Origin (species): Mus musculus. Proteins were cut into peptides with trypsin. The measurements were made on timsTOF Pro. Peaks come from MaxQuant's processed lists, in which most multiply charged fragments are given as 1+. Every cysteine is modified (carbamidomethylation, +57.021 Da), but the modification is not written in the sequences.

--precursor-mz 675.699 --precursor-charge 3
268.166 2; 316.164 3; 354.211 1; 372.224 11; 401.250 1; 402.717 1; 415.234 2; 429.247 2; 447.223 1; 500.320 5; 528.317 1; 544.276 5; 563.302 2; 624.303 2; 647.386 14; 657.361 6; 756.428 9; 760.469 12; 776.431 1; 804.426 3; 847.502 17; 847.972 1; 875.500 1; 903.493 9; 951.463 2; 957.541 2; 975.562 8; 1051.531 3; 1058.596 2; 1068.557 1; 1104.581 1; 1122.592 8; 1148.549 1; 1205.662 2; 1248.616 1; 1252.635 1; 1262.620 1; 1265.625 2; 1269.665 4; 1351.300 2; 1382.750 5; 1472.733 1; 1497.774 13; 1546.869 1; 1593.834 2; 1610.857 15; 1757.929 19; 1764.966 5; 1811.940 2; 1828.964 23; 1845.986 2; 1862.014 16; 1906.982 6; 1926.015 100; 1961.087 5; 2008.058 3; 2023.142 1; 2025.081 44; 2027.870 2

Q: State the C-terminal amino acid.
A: K = lysine.

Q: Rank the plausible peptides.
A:
1. VPAFLDLFM[Oxidation]QSLFKPGAK, secure

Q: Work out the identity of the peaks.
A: 372.224: y4+; 500.320: y5+; 647.386: y6+; 760.469: y7+; 847.502: y8+; 975.562: y9+; 1122.592: y10+; 1269.665: y11+; 1382.750: y12+; 1497.774: y13+; 1610.857: y14+; 1757.929: y15+; 1828.964: y16+; 1926.015: y17+; 268.166: b3+; 415.234: b4+; 528.317: b5+; 756.428: b7+; 903.493: b8+; 1265.625: b11+; 354.211: y4-H2O+; 1058.596: y10-CH4SO+; 1104.581: y10-H2O+; 1205.662: y11-CH4SO+; 1252.635: y11-NH3+; 1546.869: y14-CH4SO+; 1593.834: y14-NH3+; 1764.966: y16-CH4SO+; 1811.940: y16-NH3+; 1862.014: y17-CH4SO+; 875.500: a8+; 2025.081: precursor+; 316.164: internal PAF; 429.247: internal PAFL; 447.223: internal AFLD; 544.276: internal PAFLD; 657.361: internal PAFLDL

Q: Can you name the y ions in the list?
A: y4, y5, y6, y7, y8, y9, y10, y11, y12, y13, y14, y15, y16 and y17.

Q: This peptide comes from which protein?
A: Negative elongation factor D (Nelfcd, Q922L6), residues 331 to 348.

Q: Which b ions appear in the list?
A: b3, b4, b5, b7, b8 and b11.

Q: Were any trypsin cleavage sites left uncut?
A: It has none.